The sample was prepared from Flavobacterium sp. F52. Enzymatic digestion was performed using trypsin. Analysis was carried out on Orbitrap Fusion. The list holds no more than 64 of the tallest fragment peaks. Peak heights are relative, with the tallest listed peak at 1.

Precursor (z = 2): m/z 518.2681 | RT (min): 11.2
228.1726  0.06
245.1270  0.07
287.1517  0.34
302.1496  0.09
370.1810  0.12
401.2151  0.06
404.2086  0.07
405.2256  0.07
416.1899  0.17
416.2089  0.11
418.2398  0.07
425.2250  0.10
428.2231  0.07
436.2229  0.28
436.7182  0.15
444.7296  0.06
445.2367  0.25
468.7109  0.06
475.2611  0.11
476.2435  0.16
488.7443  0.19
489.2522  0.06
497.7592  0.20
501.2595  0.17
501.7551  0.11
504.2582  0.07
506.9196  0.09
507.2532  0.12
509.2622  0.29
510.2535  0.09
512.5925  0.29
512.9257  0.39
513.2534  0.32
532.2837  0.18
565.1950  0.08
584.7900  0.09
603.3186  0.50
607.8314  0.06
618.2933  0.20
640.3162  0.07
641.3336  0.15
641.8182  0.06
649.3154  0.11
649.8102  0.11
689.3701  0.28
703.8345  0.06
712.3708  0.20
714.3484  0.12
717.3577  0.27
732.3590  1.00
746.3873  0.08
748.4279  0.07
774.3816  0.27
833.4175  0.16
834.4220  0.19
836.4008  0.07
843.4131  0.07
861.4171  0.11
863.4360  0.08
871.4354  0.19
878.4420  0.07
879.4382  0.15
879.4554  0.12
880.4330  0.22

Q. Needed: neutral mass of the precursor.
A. The m/z less the proton mass (1.00728), all multiplied by 2, is 1034.522 Da.

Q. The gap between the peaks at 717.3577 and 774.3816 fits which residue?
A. The residue mass of glycine (G) is 57.0215, which matches the gap of 57.0239.

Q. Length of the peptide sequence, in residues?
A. 10 amino acid residues.

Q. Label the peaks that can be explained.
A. y2-NH3+ = 245.1270, b2-NH3+ = 287.1517, y3-NH3+ = 302.1496, y4-NH3+ = 401.2151, a3+ = 405.2256, b3-NH3+ = 416.1899, y4+ = 418.2398, y9-NH3++ = 436.2229, y9++ = 444.7296, y5+ = 475.2611, b4+ = 504.2582, parent-H2O++ = 509.2622, y6+ = 532.2837, y7+ = 603.3186, b6+ = 618.2933, a7+ = 689.3701, y8-H2O+ = 714.3484, b7+ = 717.3577, y8+ = 732.3590, a8+ = 746.3873, b8+ = 774.3816, a9+ = 833.4175, b9-H2O+ = 843.4131, b9+ = 861.4171, y9-NH3+ = 871.4354

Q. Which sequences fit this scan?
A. FREAGGVGSR
Est. probability: 0.99

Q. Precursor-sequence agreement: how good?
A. The calculated m/z equals 518.2701; accordingly, the error equals -3.9 ppm.

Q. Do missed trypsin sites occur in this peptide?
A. 1 (after R2).

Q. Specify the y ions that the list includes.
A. y4, y5, y6, y7, y8 and y9.

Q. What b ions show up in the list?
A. b4, b6, b7, b8 and b9.